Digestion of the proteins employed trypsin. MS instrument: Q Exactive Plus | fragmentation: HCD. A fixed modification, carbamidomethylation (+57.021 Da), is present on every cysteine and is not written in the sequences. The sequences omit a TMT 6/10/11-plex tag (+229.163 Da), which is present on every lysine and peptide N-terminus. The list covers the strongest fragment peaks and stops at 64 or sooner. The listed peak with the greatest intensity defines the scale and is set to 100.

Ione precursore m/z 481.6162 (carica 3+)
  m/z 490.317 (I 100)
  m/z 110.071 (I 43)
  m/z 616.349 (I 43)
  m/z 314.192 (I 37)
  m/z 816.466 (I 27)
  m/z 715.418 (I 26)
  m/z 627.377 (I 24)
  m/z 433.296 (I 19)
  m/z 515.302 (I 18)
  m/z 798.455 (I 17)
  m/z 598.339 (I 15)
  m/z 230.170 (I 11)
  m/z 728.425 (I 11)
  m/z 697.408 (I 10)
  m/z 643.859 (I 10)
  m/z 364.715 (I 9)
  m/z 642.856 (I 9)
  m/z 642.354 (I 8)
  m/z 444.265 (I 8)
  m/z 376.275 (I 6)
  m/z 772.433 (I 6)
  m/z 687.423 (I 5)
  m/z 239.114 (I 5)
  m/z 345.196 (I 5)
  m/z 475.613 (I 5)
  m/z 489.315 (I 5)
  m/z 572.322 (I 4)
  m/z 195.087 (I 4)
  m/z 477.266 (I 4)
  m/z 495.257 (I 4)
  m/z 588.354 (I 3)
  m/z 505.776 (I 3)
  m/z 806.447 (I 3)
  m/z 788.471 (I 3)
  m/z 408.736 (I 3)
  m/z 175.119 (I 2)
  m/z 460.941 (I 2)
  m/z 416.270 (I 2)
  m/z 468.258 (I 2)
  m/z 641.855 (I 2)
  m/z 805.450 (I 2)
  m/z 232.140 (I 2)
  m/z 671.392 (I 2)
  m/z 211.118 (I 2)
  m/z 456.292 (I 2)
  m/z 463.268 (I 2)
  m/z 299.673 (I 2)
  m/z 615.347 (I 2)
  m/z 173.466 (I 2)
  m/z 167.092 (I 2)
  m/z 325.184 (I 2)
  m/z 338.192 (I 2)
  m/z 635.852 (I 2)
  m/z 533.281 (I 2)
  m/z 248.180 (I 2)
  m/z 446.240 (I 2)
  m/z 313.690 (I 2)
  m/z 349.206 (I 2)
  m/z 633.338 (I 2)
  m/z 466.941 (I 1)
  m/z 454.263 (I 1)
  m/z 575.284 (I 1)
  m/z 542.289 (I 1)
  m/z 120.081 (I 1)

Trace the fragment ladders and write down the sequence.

A neutral mass of 1441.827 Da follows from the precursor at m/z 481.6162 with charge 3+.

y ions in order from the C-terminus, measured from water plus a proton (19.018):
y1 376.275: +357.257 = K(+229.16)
y2 433.296: +57.021 = G
y3 490.317: +57.021 = G
y4 627.377: +137.060 = H
y5 728.425: +101.048 = T
Remainder from the last y ion to MH+: 714.41 = an unread stretch

b ladder, read from the N-terminal end, beginning with a proton (1.007):
b1 345.196: +344.189 = D with the terminal +229.16
b2 444.265: +99.069 = V
b3 515.302: +71.037 = A
b4 616.349: +101.047 = T
b5 715.418: +99.069 = V
b6 816.466: +101.048 = T

DVATVTHGGK is the matched peptide, and its calculated mass is 1441.829 Da.

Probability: 0.99
Identified fragments:
ion	m/z
y(1)	376.275
y(2)	433.296
y(3)	490.317
y(4)	627.377
y(4)²⁺	314.192
y(5)	728.425
y(5)²⁺	364.715
b(1)	345.196
b(2)	444.265
b(3)	515.302
b(4)	616.349
b(5)	715.418
b(6)	816.466
b(7)²⁺	477.266
b(8)²⁺	505.776
b(4)-H2O	598.339
b(5)-H2O	697.408
b(6)-H2O	798.455
b(7)-H2O²⁺	468.258
a(2)	416.270
a(4)	588.354
a(5)	687.423
a(6)	788.471
p-H2O³⁺	475.613
internal HG-CO	167.092
internal HG	195.087
internal TH-CO	211.118
internal TH	239.114
immonium H	110.071
tag ion	230.170